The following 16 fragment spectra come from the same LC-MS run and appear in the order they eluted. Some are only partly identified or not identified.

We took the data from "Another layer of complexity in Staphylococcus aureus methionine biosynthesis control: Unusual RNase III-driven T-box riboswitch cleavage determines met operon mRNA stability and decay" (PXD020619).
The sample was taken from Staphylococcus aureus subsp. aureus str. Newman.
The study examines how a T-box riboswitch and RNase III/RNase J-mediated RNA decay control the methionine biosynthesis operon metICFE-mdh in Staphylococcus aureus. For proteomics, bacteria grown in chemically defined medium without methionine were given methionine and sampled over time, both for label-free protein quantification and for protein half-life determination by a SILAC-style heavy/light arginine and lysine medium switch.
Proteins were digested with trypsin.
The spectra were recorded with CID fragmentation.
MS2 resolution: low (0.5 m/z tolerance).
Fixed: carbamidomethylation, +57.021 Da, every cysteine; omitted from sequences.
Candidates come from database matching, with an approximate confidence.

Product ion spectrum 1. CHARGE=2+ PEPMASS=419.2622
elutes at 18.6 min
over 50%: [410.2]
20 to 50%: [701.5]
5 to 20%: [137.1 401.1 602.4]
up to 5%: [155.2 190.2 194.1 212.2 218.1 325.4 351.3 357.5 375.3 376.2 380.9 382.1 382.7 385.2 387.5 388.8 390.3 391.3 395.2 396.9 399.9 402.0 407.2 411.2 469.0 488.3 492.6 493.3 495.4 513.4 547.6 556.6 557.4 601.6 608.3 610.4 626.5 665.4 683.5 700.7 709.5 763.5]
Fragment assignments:
  212.2 y2
  410.2 parent-H2O++
  488.3 y4
  602.4 y5
  626.5 b5
  683.5 b6
  701.5 y6
Possible peptides:
1) K[+8.0142]VNYIGK[+8.0142] (confident)
Molecular formula: C26[13C]12H64N6[15N]4O10 | Theoretical neutral mass: 836.5091 Da | Neutral mass: 836.510 Da

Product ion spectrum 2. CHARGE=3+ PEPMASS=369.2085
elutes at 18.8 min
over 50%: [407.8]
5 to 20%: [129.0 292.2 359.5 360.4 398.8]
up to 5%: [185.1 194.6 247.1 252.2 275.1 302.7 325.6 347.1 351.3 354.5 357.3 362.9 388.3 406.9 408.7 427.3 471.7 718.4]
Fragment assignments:
  194.6 y3++
  292.2 b2
  359.5 y6++
  398.8 y7-H2O++
  407.8 y7++
  718.4 b6
Possible peptides:
1) YKPITN[+0.9840]GRR (confident)
Molecular formula: C48H80N16O14 | Theoretical neutral mass: 1104.6040 Da | Neutral mass: 1104.604 Da

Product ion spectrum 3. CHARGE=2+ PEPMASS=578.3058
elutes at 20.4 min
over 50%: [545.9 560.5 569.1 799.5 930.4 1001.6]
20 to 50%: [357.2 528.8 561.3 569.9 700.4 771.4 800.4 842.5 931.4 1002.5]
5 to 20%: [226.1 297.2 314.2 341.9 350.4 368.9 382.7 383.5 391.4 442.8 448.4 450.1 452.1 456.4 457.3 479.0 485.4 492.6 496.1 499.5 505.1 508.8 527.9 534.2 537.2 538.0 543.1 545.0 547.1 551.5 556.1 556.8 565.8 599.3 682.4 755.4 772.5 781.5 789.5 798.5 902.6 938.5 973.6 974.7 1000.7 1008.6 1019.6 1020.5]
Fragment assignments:
  226.1 y2
  297.2 b2-NH3
  314.2 b2
  357.2 y3
  456.4 y4
  485.4 b4
  569.1 parent-H2O++
  599.3 b5
  682.4 b6-H2O
  700.4 b6
  771.4 a7
  781.5 b7-H2O
  799.5 b7
  800.4 b7 isotope
  842.5 y8
  930.4 b8
  931.4 b8 isotope
  1001.6 b9
  1002.5 b9 isotope
  1008.6 y9
Possible peptides:
1) FR[+10.0083]GNNTVMAK[+8.0142] (confident)
Molecular formula: C36[13C]12H80N10[15N]6O14S | Theoretical neutral mass: 1154.5985 Da | Neutral mass: 1154.597 Da

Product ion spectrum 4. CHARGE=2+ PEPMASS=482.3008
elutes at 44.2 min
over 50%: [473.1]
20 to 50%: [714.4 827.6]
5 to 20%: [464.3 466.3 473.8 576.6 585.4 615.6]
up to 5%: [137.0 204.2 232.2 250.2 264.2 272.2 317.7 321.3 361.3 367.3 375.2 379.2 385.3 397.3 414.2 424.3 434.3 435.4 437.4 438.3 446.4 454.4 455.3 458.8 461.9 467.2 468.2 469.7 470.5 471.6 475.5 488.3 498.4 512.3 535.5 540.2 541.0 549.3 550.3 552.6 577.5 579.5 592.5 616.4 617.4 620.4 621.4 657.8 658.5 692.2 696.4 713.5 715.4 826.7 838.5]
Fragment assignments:
  361.3 b3-H2O
  385.3 y3
  466.3 b4
  473.1 parent-H2O++
  498.4 y4
  585.4 y5
  696.4 y6-H2O
  714.4 y6
  715.4 y6 isotope
  827.6 y7
Possible peptides:
1) K[+8.0142]IESLLSR[+10.0083] (confident)
Molecular formula: C29[13C]12H76N6[15N]6O13 | Theoretical neutral mass: 962.5879 Da | Neutral mass: 962.587 Da

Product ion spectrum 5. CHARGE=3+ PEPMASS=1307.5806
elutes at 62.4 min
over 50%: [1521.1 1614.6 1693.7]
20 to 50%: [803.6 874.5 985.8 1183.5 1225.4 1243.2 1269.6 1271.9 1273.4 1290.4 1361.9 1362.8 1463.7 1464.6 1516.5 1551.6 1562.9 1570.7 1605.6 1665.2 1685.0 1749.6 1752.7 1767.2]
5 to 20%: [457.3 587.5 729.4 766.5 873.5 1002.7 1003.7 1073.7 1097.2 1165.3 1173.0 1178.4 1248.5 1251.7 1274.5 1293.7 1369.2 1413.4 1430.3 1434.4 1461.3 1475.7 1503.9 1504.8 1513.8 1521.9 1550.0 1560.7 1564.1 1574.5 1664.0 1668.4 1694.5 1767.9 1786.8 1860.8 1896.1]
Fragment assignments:
  587.5 y5
  803.6 y7
  874.5 y8
  1002.7 y9
  1003.7 b21-H2O++
  1073.7 y10
  1183.5 y22++ or b13
  1271.9 b26-H2O++
  1361.9 y13
  1362.8 y13 isotope
  1413.4 y27++
  1463.7 y28++
  1475.7 y14
  1521.1 y29++
  1562.9 y15
  1564.1 y15 isotope
  1570.7 y30++
  1664.0 y16
Possible peptides:
1) SGSTGFGTSVNTSSNATSK[+8.0142]DESFTSNSSNAQATDSVSER[+10.0083] (fairly confident)
Molecular formula: C142[13C]12H244N42[15N]6O71 | Theoretical neutral mass: 3919.7183 Da | Neutral mass: 3919.720 Da

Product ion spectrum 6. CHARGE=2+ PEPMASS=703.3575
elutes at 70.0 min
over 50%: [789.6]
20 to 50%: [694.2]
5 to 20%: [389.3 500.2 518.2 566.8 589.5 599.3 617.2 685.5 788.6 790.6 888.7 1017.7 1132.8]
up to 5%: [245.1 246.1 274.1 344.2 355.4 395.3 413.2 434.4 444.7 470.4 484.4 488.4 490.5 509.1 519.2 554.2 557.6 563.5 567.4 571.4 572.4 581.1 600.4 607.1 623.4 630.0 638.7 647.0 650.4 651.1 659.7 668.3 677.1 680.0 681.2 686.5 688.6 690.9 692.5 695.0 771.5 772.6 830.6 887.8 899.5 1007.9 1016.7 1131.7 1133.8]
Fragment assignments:
  246.1 a2
  274.1 b2
  389.3 b3
  395.3 y6++
  490.5 a4
  500.2 b4-H2O
  518.2 b4
  519.2 b4 isotope
  566.8 y9++
  599.3 b5-H2O
  600.4 b5-H2O isotope
  617.2 b5
  694.2 parent-H2O++
  771.5 y6-H2O
  789.6 y6
  790.6 y6 isotope
  888.7 y7
  1017.7 y8
  1132.8 y9
  1133.8 y9 isotope
Possible peptides:
1) SWDEVPEEIK[+8.0142]R[+10.0083] (confident)
Molecular formula: C49[13C]12H94N10[15N]6O21 | Theoretical neutral mass: 1404.7004 Da | Neutral mass: 1404.700 Da

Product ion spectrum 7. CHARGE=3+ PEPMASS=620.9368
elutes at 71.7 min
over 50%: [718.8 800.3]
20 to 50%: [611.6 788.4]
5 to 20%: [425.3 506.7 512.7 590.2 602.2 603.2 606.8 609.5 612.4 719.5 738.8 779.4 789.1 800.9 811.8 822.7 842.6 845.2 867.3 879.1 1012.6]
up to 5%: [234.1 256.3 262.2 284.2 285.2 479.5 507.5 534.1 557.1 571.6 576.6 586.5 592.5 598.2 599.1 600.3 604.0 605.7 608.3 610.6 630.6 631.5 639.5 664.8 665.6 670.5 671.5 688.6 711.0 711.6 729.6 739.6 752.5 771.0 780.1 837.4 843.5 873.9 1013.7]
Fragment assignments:
  234.1 a2
  262.2 b2
  425.3 b3
  512.7 y7++
  718.8 y11++
  800.3 y12++
  837.4 b7
  873.9 y13++
Possible peptides:
1) NFYPAEDYHQDYYK[+8.0142] (leaning)
Neutral mass: 1859.789 Da

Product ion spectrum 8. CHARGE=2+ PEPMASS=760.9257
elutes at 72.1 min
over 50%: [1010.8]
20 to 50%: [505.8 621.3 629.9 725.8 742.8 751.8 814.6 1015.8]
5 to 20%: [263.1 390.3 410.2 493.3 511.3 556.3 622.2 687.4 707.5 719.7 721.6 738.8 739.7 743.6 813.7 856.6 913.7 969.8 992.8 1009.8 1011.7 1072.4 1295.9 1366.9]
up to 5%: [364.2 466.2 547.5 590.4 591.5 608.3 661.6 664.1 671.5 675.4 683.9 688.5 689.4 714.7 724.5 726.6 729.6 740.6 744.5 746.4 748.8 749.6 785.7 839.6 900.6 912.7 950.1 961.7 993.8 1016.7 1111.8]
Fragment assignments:
  263.1 b2
  410.2 b3
  493.3 b4-H2O
  505.8 y10++
  511.3 b4
  556.3 y11++
  590.4 b5-H2O
  608.3 b5
  621.3 y12-H2O++ or y6
  629.9 y12++
  687.4 y13++
  707.5 b6
  746.4 b7-H2O
  751.8 parent-H2O++
  814.6 y8
  900.6 b8
  913.7 y9
  1010.8 y10
  1011.7 y10 isotope
  1111.8 y11
  1295.9 b12
  1366.9 b13
Possible peptides:
1) FDFTPVGK[+8.0142]PANIAK[+8.0142] (confident)
Molecular formula: C59[13C]12H109N13[15N]4O19 | Theoretical neutral mass: 1519.8370 Da | Neutral mass: 1519.837 Da

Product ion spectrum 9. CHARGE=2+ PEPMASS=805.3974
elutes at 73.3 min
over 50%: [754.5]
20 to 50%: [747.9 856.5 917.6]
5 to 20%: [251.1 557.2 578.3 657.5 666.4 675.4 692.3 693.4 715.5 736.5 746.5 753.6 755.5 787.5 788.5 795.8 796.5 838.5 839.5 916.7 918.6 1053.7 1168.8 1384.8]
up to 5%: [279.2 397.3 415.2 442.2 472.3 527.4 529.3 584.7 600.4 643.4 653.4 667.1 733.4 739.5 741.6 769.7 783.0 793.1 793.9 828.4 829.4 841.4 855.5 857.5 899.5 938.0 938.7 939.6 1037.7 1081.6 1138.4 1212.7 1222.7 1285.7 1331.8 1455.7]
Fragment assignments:
  251.1 a2
  279.2 b2
  442.2 b3
  472.3 y4
  527.4 y9++
  529.3 a4
  557.2 b4
  600.4 y5
  657.5 y6
  666.4 y11++
  675.4 b5-H2O
  693.4 b5
  736.5 y7-H2O
  747.9 y12++
  754.5 y7
  755.5 y7 isotope
  796.5 parent-H2O++
  828.4 a6
  838.5 b6-H2O
  856.5 b6
  857.5 b6 isotope
  917.6 y8
  918.6 y8 isotope
  1053.7 y9
  1138.4 b9
  1168.8 y10
  1285.7 b10
  1331.8 y11
  1384.8 b11
  1455.7 b12
Possible peptides:
1) DYYDK[+8.0142]YPGQFVAK[+8.0142] (confident)
Molecular formula: C64[13C]12H104N12[15N]4O22 | Theoretical neutral mass: 1608.7795 Da | Neutral mass: 1608.780 Da

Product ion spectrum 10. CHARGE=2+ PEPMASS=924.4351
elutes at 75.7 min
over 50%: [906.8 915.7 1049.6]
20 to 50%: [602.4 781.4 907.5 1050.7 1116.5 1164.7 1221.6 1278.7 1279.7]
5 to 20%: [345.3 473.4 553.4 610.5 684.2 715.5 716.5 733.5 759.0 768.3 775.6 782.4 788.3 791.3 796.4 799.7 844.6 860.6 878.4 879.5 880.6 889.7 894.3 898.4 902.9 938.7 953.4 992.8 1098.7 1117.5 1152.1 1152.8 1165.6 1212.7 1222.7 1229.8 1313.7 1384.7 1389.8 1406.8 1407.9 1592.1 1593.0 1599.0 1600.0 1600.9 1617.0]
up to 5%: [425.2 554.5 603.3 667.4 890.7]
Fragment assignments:
  345.3 y3
  425.2 b4-NH3
  473.4 y4
  553.4 b5-NH3
  554.5 b5-NH3 isotope
  602.4 y5
  603.3 y5 isotope
  610.5 b6-NH3
  667.4 b7-NH3
  715.5 y6
  759.0 y14-H2O++
  781.4 b8-H2O
  782.4 b8-H2O isotope
  796.4 y15++
  878.4 y7
  879.5 y7 isotope
  915.7 parent-H2O++
  953.4 b10-NH3
  992.8 y8
  1049.6 y9
  1050.7 y9 isotope
  1116.5 b11-NH3
  1117.5 b11-NH3 isotope
  1164.7 y10
  1165.6 y10 isotope
  1221.6 y11
  1222.7 y11 isotope
  1278.7 y12
  1279.7 y12 isotope
  1389.8 y13-NH3
  1406.8 y13
  1407.9 y13 isotope
Possible peptides:
1) QQGQQGGN[+0.9840]GNYLEQIGR (confident)
Molecular formula: C75H118N26O29 | Theoretical neutral mass: 1846.8558 Da | Neutral mass: 1846.856 Da

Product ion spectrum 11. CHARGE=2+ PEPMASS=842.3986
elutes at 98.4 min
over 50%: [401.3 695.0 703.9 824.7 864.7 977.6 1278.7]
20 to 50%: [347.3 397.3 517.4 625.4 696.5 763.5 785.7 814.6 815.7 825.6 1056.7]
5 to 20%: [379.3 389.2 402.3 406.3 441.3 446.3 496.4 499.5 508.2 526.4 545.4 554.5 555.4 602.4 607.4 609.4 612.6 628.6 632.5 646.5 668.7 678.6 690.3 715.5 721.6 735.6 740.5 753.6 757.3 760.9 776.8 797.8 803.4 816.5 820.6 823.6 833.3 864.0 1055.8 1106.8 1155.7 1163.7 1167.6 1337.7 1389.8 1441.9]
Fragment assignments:
  347.3 y3
  389.2 b3-NH3
  406.3 b3
  499.5 y5-H2O
  517.4 y5
  632.5 y6
  690.3 b6-NH3
  695.0 y13-H2O++
  703.9 y13++
  760.9 y14++
  763.5 y7
  803.4 b7-NH3
  864.7 y8
  977.6 y9
  1163.7 y11
  1167.6 b10
  1278.7 y12
  1337.7 b12
Possible peptides:
1) YNQN[+0.9840]GELTMDGISLK (confident)
Molecular formula: C71H114N18O27S | Theoretical neutral mass: 1682.7822 Da | Neutral mass: 1682.783 Da

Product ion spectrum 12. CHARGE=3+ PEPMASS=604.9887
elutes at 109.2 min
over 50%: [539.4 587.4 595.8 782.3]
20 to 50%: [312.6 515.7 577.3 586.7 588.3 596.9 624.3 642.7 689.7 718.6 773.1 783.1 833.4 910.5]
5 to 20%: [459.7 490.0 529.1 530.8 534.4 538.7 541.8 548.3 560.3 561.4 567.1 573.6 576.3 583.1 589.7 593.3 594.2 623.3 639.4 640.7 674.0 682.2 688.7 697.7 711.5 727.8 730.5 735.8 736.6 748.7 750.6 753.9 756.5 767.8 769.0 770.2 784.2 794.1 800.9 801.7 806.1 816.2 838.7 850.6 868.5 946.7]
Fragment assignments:
  539.4 y10++
  623.3 b6
  624.3 y6
  682.2 y13++
  833.4 b8 or y16++
  946.7 b9
Possible peptides:
1) FVGFATLPINEPEAAAR[+10.0083] (confident)
Molecular formula: C77[13C]6H127N17[15N]4O24 | Theoretical neutral mass: 1811.9446 Da | Neutral mass: 1811.944 Da

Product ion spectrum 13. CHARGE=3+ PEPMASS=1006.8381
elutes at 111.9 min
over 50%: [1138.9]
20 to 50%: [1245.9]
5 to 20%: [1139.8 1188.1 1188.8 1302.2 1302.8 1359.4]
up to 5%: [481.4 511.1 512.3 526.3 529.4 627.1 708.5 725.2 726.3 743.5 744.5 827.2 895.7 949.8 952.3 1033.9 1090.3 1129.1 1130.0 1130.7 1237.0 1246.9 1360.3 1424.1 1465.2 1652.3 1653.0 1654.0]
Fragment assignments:
  726.3 b7-NH3
  743.5 b7
  744.5 b7 isotope
  895.7 y15++
  1033.9 y17++
  1090.3 y18++
  1138.9 y19++
  1188.1 y20++
  1245.9 y21++
  1302.2 y22++
  1359.4 y23++
  1653.0 y14
  1654.0 y14 isotope
Possible peptides:
1) TAENLDVPIYLHPAPVNSDIYQSYYK[+8.0142] (fairly confident)
Molecular formula: C133[13C]6H204N30[15N]2O43 | Theoretical neutral mass: 3017.4902 Da | Neutral mass: 3017.492 Da

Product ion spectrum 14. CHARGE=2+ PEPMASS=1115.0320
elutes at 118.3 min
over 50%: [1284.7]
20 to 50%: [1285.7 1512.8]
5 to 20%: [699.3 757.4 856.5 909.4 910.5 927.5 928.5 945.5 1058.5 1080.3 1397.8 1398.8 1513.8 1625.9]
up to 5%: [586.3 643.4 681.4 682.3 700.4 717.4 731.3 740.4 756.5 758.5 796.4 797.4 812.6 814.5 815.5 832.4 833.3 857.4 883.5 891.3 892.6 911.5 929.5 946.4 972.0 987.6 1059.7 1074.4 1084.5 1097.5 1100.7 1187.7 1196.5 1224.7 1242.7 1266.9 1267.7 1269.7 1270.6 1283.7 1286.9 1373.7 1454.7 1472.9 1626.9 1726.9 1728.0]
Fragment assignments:
  643.4 y5
  757.4 y6
  758.5 y6 isotope
  814.5 b8-H2O
  832.4 b8
  833.3 b8 isotope
  856.5 y7
  857.4 y7 isotope
  927.5 b9-H2O
  945.5 b9
  946.4 b9 isotope
  987.6 y8
  1058.5 y9
  1242.7 b12
  1284.7 y11
  1285.7 y11 isotope
  1373.7 b13
  1397.8 y12
  1398.8 y12 isotope
  1454.7 b14-H2O
  1472.9 b14
  1512.8 y13
  1513.8 y13 isotope
  1625.9 y14
  1626.9 y14 isotope
  1726.9 y15
  1728.0 y15 isotope
Possible peptides:
1) ATDNTTIDIPEAMVNTELDR[+10.0083] (confident)
Molecular formula: C85[13C]6H151N21[15N]4O37S | Theoretical neutral mass: 2228.0506 Da | Neutral mass: 2228.049 Da

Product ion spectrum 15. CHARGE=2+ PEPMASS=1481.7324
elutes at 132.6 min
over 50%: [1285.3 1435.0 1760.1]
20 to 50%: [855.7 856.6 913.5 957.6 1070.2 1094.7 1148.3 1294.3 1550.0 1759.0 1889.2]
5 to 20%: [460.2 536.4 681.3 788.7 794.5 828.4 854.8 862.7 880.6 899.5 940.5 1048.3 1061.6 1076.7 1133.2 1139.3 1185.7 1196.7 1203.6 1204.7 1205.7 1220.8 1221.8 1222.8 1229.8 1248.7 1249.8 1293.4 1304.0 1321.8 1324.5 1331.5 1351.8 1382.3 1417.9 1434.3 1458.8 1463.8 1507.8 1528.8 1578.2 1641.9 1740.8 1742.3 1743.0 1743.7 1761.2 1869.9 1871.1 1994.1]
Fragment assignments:
  856.6 y7
  880.6 y15++
  957.6 y8
  1070.2 y18++
  1076.7 y9-H2O
  1094.7 y9
  1148.3 y20++
  1185.7 b10-H2O
  1203.6 b10
  1205.7 y10-NH3
  1220.8 y21-H2O++
  1229.8 y21++
  1285.3 y22-H2O++
  1294.3 y22++
  1321.8 y11
  1351.8 y23++
  1417.9 y12-NH3
  1435.0 y12
  1528.8 b13
  1550.0 y13
  1641.9 b14
  1740.8 b15
  1743.0 y15-NH3
  1760.1 y15
  1761.2 y15 isotope
  1889.2 y16
Possible peptides:
1) FLDEYGVSYEPIDIVQHTPTINEFK[+8.0142] (confident)
Molecular formula: C131[13C]6H200N28[15N]2O43 | Theoretical neutral mass: 2961.4528 Da | Neutral mass: 2961.450 Da

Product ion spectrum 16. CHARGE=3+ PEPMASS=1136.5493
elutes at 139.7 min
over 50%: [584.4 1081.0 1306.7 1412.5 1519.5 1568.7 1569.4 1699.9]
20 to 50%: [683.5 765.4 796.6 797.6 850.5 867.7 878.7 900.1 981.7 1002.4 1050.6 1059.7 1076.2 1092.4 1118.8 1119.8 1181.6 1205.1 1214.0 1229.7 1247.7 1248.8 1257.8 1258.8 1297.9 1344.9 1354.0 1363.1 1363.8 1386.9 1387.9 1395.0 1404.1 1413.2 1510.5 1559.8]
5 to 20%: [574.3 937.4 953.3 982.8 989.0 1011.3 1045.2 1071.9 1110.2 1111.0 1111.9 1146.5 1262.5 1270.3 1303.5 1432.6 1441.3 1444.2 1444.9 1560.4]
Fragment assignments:
  584.4 y6
  683.5 y7
  796.6 y8
  797.6 y8 isotope
  867.7 y9
  981.7 y10
  982.8 y10 isotope
  1076.2 b20++
  1081.0 y21++
  1146.5 b10
  1205.1 y23++ or b22-H2O++
  1214.0 b22++
  1247.7 b11
  1248.8 b11 isotope
  1257.8 y12
  1258.8 y12 isotope
  1306.7 b24++
  1363.1 b25++
  1386.9 y13
  1387.9 y13 isotope
  1395.0 y26++
  1412.5 b26++
  1441.3 b27++
  1444.2 y27++
  1510.5 b29-H2O++
  1519.5 b29++
  1559.8 b30-H2O++
  1568.7 b30++
Possible peptides:
1) GQYGDVHIEFTPN[+0.9840]ETGAGFEFENAIVGGVVPR (leaning)
Neutral mass: 3406.626 Da